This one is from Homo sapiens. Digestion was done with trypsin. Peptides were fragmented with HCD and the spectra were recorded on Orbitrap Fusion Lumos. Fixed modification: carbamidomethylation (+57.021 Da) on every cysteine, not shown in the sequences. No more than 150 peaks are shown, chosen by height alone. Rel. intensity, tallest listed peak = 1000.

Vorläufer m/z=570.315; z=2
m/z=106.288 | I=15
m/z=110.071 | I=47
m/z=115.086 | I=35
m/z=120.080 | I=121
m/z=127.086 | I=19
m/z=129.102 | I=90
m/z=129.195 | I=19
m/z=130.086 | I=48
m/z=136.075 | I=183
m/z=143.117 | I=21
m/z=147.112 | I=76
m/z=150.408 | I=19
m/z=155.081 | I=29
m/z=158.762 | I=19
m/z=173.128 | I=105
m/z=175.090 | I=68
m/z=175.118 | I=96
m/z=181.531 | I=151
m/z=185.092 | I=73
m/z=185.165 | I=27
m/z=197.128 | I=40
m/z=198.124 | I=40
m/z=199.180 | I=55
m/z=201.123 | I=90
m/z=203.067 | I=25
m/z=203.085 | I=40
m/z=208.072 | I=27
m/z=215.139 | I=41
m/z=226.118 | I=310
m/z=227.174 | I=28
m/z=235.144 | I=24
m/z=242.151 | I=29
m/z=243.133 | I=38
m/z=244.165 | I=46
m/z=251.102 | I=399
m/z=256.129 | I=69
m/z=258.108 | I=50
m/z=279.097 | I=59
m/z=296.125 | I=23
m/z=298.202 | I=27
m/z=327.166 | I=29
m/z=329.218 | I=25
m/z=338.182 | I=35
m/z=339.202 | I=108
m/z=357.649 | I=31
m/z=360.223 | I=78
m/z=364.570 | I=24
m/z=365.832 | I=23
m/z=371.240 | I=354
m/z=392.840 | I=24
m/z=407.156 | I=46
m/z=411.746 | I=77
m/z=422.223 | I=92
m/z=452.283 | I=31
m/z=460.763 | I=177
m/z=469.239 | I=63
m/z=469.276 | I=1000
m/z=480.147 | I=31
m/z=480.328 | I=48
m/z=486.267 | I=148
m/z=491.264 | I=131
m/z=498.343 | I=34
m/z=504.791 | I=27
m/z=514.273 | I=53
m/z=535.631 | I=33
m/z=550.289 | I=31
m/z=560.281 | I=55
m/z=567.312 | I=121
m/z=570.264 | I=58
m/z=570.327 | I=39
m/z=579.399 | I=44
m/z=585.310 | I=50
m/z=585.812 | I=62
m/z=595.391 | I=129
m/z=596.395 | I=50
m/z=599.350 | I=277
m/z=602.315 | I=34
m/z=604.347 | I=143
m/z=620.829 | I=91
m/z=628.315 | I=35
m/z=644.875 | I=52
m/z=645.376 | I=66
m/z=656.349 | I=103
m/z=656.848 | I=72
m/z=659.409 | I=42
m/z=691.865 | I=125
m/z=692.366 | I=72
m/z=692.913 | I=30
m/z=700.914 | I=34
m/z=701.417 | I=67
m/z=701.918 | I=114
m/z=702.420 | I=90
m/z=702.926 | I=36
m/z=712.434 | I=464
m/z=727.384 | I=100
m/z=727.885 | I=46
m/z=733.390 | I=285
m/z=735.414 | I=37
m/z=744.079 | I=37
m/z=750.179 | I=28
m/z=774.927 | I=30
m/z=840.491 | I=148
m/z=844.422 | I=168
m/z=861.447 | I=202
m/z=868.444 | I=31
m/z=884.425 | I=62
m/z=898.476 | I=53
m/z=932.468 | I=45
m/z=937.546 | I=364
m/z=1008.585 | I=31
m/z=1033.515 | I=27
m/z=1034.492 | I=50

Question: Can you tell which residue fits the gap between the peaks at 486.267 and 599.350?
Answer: It works out to 113.083, which fits leucine or isoleucine (L/I) (residue mass 113.084).

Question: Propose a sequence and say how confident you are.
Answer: MAPQLIDPVR
Confidence: 0.99
Runners-up: nothing close

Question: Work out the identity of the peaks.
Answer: 175.090 a2 | 175.118 y1 | 203.085 b2 | 339.202 internal-PQL | 371.240 y3 | 411.746 y7-H2O(2+) | 452.283 internal-PQLI | 460.763 y8-NH3(2+) | 469.239 y4-NH3 | 469.276 y8(2+) | 486.267 y4 | 504.791 y9(2+) | 567.312 internal-PQLID | 599.350 y5 | 712.434 y6 | 840.491 y7 | 937.546 y8 | 1008.585 y9